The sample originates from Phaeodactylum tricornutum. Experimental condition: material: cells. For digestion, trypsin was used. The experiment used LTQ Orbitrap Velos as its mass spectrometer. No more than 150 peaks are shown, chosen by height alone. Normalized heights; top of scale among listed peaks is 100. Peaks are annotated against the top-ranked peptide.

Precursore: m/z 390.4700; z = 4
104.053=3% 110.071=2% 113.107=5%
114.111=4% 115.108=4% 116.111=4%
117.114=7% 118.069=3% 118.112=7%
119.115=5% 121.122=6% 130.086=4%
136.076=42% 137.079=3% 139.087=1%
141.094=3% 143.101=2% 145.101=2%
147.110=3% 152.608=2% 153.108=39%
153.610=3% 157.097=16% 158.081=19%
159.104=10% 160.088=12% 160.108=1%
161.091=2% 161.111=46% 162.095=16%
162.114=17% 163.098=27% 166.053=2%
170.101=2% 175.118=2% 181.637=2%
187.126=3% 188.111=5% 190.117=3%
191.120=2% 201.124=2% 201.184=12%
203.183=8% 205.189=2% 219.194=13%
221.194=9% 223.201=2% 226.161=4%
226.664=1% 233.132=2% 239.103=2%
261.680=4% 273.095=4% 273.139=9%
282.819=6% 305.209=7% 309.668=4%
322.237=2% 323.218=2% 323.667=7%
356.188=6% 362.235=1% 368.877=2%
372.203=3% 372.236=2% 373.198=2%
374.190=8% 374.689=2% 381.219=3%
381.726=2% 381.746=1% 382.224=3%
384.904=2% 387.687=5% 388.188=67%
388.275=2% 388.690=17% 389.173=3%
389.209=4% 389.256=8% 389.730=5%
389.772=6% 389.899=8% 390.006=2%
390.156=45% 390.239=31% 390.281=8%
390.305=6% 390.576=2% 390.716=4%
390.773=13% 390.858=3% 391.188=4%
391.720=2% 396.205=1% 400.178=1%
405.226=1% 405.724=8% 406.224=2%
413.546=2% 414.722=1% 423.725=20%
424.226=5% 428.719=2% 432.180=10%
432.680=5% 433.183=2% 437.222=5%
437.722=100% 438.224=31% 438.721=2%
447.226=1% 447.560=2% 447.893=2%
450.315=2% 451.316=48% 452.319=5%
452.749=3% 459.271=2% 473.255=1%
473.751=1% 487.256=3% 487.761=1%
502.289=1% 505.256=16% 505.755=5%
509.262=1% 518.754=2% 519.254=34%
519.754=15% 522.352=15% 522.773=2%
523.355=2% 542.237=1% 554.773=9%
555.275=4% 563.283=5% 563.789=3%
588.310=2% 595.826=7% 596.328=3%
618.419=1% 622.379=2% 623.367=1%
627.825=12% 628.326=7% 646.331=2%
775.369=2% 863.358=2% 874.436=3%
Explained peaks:
m/z 451.316: y1
m/z 226.161: y1++
m/z 522.352: y2
m/z 261.680: y2++
m/z 362.235: b1
m/z 509.262: b2
m/z 646.331: b3
m/z 323.667: b3++
m/z 775.369: b4
m/z 388.188: b4++
m/z 874.436: b5
m/z 437.722: b5++
m/z 519.254: b6++
m/z 554.773: b7++
m/z 428.719: b5-H2O++
m/z 104.053: imm. M
m/z 110.071: imm. H
m/z 136.076: imm. Y
m/z 305.209: intact tag
m/z 113.107: reporter
m/z 114.111: reporter
m/z 115.108: reporter
m/z 116.111: reporter
m/z 117.114: reporter
m/z 118.112: reporter
m/z 119.115: reporter
m/z 121.122: reporter
m/z 137.079: imm. Y iso1
m/z 226.664: y1++ iso1
m/z 388.690: b4++ iso1
m/z 438.224: b5++ iso1
m/z 452.319: y1 iso1
m/z 519.754: b6++ iso1
m/z 523.355: y2 iso1
m/z 555.275: b7++ iso1
Interpretation: [iTRAQ8plex]-GM[Oxidation]HEVYAK[iTRAQ8plex]
Estimated confidence: 0.98
Mods: an iTRAQ 8-plex tag on the N-terminus, oxidation on M2 and an iTRAQ 8-plex tag on K8; Molecular formula: C55[13C]14H111N17[15N]2O19S; Theoretical neutral mass: 1557.8435 Da; Mass error: +4.8 ppm; Intensity explained: 41%; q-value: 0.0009; Protein's organism: Phaeodactylum tricornutum; Residues the ladder does not order: none